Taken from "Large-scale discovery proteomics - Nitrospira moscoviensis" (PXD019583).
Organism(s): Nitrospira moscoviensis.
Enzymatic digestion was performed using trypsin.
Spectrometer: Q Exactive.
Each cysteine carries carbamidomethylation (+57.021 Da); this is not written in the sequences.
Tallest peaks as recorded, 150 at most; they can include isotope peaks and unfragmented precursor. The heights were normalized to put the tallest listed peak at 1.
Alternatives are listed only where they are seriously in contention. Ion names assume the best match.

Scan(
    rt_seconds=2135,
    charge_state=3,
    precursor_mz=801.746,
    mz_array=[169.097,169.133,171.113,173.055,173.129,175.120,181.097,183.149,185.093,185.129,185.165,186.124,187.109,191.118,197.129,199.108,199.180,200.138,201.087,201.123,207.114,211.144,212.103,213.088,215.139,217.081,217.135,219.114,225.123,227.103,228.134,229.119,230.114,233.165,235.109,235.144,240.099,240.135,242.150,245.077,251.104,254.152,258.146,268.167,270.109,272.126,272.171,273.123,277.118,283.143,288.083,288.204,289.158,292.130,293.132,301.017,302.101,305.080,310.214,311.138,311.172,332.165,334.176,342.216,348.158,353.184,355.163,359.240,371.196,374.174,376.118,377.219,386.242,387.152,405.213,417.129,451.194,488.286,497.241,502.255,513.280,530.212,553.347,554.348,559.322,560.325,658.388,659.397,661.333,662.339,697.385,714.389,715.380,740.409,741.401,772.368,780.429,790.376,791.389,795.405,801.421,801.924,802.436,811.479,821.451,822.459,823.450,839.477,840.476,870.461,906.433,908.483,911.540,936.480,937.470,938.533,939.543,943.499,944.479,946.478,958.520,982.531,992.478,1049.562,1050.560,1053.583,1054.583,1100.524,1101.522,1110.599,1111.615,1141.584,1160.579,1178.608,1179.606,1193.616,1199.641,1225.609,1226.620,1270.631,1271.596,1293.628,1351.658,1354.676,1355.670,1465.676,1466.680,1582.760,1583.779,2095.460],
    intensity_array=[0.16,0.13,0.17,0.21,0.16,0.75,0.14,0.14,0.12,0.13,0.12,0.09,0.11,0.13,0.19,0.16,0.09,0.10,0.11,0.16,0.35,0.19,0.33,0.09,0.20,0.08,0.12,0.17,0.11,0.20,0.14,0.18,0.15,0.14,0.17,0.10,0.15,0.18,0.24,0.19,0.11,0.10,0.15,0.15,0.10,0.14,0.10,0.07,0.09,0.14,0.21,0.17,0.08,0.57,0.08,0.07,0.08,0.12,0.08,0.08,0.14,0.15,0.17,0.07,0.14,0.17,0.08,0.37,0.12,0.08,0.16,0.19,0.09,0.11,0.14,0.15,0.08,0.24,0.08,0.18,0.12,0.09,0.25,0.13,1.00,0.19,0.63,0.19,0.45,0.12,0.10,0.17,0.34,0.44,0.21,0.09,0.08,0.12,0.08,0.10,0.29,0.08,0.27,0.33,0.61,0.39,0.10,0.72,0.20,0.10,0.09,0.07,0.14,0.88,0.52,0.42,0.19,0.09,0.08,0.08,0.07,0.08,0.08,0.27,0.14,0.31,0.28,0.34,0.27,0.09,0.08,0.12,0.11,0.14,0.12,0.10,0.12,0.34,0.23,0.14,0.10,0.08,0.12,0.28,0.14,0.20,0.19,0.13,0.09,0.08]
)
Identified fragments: 175.120 (y1+); 288.204 (y2+); 359.240 (y3+); 488.286 (y4+); 559.322 (y5+); 658.388 (y6+); 821.451 (y7+); 936.480 (y8+); 1049.562 (y9+); 1178.608 (y10+); 1293.628 (y11+); 1465.676 (y13+); 242.150 (b3+); 513.280 (b5+); 740.409 (b7+); 839.477 (b8+); 938.533 (b9+); 1053.583 (b10+); 1110.599 (b11+); 1225.609 (b12+); 1354.676 (b13+); 1582.760 (b15+); 342.216 (y3-NH3+); 1160.579 (y10-H2O+); 937.470 (y17-NH3++); 811.479 (a8+); 171.113 (internal-AV); 173.055 (internal-DG); 185.129 (internal-AI); 200.138 (internal-LN-CO); 201.087 (internal-AE); 201.123 (internal-LD-CO); 217.081 (internal-DE-CO); 228.134 (internal-LN); 229.119 (internal-LD); 245.077 (internal-DE); 272.126 (internal-VDG); 288.083 (internal-DGD); 302.101 (internal-GDE); 334.176 (internal-YVA); 371.196 (internal-VVDG); 387.152 (internal-VDGD); 417.129 (internal-DGDE); 560.325 (y5+ 13C); 659.397 (y6+ 13C); 822.459 (y7+ 13C); 840.476 (b8+ 13C); 939.543 (b9+ 13C); 1050.560 (y9+ 13C); 1054.583 (b10+ 13C); 1179.606 (y10+ 13C); 1226.620 (b12+ 13C); 1355.670 (b13+ 13C); 1466.680 (y13+ 13C)
Putative peptide: AAVDRLNVVDGDELDYVAEAIR
Est. probability: 0.99
Mods: none | Elemental formula: C103H167N29O37 | Monoisotopic mass: 2402.2078 Da | Cleavages seen: 17 of 21